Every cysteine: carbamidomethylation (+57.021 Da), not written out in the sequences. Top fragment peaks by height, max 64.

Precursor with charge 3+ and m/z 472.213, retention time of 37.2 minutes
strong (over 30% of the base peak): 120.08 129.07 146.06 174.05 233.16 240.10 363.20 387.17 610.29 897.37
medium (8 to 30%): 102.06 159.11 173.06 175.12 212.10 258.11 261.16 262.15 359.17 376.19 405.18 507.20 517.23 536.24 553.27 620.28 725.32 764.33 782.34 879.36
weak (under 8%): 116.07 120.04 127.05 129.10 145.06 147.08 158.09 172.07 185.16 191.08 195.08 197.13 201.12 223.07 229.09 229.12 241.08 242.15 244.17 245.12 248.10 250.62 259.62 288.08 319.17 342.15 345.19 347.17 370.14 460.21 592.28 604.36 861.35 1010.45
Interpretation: EQFLDGDGW(+3.99)TSR
Estimated probability: 0.90
Elemental formula: C60H87N17O23 | Monoisotopic mass: 1413.6161 Da | Intensity explained: 68% | Bond coverage: 10 of 11 | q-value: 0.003 | Protein: Calreticulin (CALR, P27797) | Protein positions: 25-36 | Protein's organism: Homo sapiens | Observed mass: 1413.617 Da | Residues the ladder does not order: E1-Q2
Peak labels: a1 102.06; imm(F) 120.08; int DG-CO 145.06; y1-NH3 158.09; int DG 173.06; y1 175.12; int LD-CO 201.12; int LD 229.12; int FL-CO 233.16; b2-H2O 240.10; b2-NH3 241.08; y2-NH3 245.12; int GW(+3.99) 248.10; b2 258.11; int FL 261.16; y2 262.15; int DGD 288.08; y3-H2O 345.19; y3 363.20; int FLD 376.19; b3-H2O 387.17; b3 405.18; y4-NH3 536.24; y4 553.27; y5-H2O 592.28; y5 610.29; y6 725.32; y7-H2O 764.33; y7 782.34; y8-H2O 879.36; y8 897.37; y9 1010.45

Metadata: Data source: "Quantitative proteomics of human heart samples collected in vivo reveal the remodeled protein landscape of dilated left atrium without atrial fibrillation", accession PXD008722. The specimen is from Homo sapiens. Experimental condition: material: right atrium biopsy; clinical group: mitral valve regurgitation; fraction: 11. Digestion enzyme: trypsin. Spectra were acquired by HCD fragmentation; the instrument was Q Exactive.